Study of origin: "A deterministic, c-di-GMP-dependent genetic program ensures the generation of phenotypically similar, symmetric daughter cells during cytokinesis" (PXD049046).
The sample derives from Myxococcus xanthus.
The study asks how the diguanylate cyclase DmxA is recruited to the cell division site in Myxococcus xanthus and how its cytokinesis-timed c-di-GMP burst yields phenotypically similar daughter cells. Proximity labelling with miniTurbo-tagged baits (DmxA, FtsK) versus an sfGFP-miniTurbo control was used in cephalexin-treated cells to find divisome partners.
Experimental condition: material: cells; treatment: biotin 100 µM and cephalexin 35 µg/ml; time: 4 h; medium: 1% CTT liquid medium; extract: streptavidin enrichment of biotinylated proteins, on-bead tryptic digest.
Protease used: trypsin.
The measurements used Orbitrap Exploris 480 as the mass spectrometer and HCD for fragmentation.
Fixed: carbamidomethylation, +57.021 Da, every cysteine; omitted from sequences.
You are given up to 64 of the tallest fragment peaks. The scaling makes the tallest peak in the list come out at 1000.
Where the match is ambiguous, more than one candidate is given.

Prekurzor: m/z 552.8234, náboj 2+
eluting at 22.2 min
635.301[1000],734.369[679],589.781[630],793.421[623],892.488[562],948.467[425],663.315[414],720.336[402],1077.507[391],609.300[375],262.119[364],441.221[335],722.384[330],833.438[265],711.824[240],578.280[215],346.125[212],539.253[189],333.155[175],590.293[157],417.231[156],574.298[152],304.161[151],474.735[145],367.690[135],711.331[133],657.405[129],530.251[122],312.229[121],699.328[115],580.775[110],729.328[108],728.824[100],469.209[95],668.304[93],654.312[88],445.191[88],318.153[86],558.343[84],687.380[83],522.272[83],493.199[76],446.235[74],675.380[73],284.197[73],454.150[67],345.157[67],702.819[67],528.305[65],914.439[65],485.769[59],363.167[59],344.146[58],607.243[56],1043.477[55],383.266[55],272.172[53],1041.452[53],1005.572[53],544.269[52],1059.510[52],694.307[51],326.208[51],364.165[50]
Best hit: VLVALSSYPR (99%)
Precursor mass error: -1.5 ppm | Intensity explained: 19% | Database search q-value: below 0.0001 | Neutral mass: 1103.632 Da
Fragment ions: 272.17 [y2]; 522.27 [y4]; 609.30 [y5]; 722.38 [y6]; 793.42 [y7]; 892.49 [y8]; 1005.57 [y9]; 312.23 [b3]; 383.27 [b4]
Likely co-fragmented peptide: AFNFTEDVVGHHER/3 at m/z 553.26, with 304.16 [y2]; 333.16 [b3]; 441.22 [y3]; 578.28 [y4]; 635.30 [y5]; 734.37 [y6]; 833.44 [y7]; 948.47 [y8]; 1077.51 [y9]